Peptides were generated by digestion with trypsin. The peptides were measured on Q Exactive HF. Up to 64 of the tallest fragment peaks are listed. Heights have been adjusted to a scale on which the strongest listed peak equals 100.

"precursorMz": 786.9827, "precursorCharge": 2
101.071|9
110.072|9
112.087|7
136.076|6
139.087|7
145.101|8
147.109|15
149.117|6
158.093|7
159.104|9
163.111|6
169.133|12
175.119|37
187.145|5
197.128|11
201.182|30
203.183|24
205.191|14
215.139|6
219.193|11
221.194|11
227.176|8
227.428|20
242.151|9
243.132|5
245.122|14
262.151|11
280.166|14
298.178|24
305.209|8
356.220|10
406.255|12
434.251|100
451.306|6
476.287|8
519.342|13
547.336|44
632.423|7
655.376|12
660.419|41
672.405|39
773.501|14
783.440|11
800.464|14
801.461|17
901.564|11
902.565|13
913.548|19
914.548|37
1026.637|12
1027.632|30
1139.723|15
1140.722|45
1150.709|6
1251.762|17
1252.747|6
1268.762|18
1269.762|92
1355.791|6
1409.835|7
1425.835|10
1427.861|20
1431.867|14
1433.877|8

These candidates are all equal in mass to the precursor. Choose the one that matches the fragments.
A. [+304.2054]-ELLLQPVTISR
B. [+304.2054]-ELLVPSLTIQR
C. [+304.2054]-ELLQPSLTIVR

(A)
Totals of matched b and y ions: 13 for A, 7 for B and 7 for C.

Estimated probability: 99%
Explained peaks:
434.251 → b1
547.336 → b2
660.419 → b3
672.405 → y6
175.119 → y1
298.178 → int(PVT)
913.548 → y8
1139.723 → y10
245.122 → y2-NH3
800.464 → y7
280.166 → int(PVT-H2O)
773.501 → b4
519.342 → a2
169.133 → int(PV-CO)
406.255 → a1
655.376 → y6-NH3
1026.637 → y9
262.151 → y2
901.564 → b5
783.440 → y7-NH3
197.128 → int(PV)
242.151 → int(LQ)
101.071 → imm. Q
476.287 → y4
227.176 → int(LL)
632.423 → a3
112.087 → imm. R-NH3
158.093 → y1-NH3
215.139 → int(TI)
187.145 → int(TI-CO)